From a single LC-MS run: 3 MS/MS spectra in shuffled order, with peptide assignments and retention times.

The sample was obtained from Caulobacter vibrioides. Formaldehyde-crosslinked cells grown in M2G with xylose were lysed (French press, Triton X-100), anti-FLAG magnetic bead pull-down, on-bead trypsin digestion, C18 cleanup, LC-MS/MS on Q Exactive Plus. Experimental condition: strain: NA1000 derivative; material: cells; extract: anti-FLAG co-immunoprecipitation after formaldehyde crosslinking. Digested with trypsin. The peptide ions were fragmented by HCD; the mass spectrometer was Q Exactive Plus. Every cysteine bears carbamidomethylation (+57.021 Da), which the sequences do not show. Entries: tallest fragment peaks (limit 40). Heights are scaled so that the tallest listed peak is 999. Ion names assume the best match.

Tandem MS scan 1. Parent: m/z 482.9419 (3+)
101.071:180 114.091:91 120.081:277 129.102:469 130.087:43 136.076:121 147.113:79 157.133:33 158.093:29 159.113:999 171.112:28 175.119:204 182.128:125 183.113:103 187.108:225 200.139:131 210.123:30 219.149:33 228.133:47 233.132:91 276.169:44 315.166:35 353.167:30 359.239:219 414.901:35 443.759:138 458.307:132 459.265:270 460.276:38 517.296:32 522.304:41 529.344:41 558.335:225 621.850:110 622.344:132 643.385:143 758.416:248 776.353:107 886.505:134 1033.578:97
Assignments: a2 159.113, Imm-F 120.081, y7 758.416, b2 187.108, y3 359.239, y1 175.119, Imm-Q 101.071, y6 643.385, y8++ 443.759, y8 886.505, y4 458.307, y11-NH3++ 622.344, int(VQ-CO) 200.139, y11-H2O++ 621.850, y9 1033.578, int(VQ) 228.133, int(FK) 276.169, y5 529.344, b3 315.166, y9++ 517.296, y1-NH3 158.093, int(AV) 171.112
Possible peptides:
* SVQVFKDNAVALR (0.99)
Recorded at 31.6 min

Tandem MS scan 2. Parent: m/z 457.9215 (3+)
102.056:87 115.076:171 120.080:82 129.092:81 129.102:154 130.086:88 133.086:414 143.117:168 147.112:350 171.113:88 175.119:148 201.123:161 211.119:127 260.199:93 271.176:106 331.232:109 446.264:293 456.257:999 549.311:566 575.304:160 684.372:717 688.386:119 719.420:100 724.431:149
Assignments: b4 456.257, b6 684.372, y1 147.112, y4 446.264, y5 575.304, y1-H2O 129.102, b2-NH3 211.119, y6 688.386, y3 331.232, y2 260.199, y1-NH3 130.086, Imm-E 102.056
Possible peptides:
* ARLDIDLEDAIK (0.99)
Recorded at 45.3 min

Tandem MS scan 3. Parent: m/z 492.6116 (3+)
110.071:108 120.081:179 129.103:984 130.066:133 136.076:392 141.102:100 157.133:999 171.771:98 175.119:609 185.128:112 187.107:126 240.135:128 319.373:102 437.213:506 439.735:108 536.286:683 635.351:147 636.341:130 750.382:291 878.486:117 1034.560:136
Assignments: a2 157.133, y4 536.286, y1 175.119, y3 437.213, y6 750.382, Imm-F 120.081, y5 635.351, y9 1034.560, b2 185.128, y7++ 439.735
Possible peptides:
* AIEKGVKDVVFDR (0.99)
Recorded at 23.9 min